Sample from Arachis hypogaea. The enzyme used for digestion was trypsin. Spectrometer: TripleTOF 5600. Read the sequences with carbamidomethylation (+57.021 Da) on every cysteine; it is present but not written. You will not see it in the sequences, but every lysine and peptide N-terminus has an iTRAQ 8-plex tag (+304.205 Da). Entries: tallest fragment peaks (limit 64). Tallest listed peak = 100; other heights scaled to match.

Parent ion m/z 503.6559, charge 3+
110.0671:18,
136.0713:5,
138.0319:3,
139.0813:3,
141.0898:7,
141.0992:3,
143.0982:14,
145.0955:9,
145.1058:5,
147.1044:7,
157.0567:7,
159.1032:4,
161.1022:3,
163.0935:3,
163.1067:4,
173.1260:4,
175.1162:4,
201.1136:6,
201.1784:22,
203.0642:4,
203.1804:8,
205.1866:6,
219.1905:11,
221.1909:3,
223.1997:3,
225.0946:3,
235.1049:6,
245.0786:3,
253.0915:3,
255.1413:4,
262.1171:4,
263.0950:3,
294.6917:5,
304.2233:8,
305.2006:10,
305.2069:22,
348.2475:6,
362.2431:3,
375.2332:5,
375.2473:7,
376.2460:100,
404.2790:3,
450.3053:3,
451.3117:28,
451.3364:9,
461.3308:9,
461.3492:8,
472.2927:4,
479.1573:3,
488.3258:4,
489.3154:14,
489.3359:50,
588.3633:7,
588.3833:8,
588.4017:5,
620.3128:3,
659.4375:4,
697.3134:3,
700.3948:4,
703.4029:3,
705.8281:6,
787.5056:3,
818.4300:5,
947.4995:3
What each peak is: 376.2460 b1; 451.3117 y1; 461.3308 a2; 489.3359 b2; 588.4017 b3; 659.4375 b4; 787.5056 b6
Likeliest peptide: ALVAAGASIK (confidence 0.99)
PTMs: only the fixed ones
Molecular formula: C54[13C]14H121N17[15N]2O18
Theoretical neutral mass: 1507.9547 Da
Mass error: -5.9 ppm
Backbone bonds with an ion: 6 of 9
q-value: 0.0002
Precursor neutral mass: 1507.946 Da